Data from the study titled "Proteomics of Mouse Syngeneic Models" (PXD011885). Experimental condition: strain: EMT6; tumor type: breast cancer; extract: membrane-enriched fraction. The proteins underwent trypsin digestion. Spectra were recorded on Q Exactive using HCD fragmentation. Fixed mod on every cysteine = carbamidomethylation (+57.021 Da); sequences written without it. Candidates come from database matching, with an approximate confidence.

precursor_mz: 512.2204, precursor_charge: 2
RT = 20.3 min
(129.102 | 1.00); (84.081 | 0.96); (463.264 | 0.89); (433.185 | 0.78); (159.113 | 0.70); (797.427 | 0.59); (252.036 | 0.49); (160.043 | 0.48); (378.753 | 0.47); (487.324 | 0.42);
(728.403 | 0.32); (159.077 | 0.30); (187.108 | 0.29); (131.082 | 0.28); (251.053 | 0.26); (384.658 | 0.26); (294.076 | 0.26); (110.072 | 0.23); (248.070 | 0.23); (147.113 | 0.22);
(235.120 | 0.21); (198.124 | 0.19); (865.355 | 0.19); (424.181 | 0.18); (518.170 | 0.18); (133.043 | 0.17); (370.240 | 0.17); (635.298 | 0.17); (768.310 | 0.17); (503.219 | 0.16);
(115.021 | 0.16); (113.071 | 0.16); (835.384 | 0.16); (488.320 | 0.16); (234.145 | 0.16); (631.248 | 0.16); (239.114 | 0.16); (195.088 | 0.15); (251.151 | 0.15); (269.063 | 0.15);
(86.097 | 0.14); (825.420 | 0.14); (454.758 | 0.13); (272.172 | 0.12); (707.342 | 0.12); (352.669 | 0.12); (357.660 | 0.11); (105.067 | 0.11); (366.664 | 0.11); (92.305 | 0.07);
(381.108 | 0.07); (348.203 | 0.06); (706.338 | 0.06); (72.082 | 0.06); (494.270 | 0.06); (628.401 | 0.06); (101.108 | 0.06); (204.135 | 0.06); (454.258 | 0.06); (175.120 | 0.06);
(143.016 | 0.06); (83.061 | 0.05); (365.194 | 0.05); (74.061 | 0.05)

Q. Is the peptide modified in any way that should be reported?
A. Modifications to report: none.

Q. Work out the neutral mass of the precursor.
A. Neutral mass: 1022.426 Da; formula: (m/z − 1.00728) × 2.

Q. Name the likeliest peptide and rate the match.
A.
1) ASPHLHSCD | 99%

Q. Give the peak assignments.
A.
| m/z | ion |
|---|---|
| 294.076 | y2 |
| 381.108 | y3 |
| 518.170 | y4 |
| 631.248 | y5 |
| 768.310 | y6 |
| 384.658 | y6 2+ |
| 865.355 | y7 |
| 433.185 | y7 2+ |
| 159.077 | b2 |
| 424.181 | y7-H2O 2+ |
| 131.082 | a2 |
| 503.219 | p-H2O 2+ |
| 348.203 | int. PHL |
| 86.097 | imm. L/I |
| 110.072 | imm. H |
| 133.043 | imm. C(cam) |

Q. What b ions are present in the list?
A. b2.

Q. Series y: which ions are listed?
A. y2, y3, y4, y5, y6 and y7.

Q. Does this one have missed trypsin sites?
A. Zero.

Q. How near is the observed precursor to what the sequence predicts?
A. Error in ppm: +2.2 (calculated m/z 512.2193).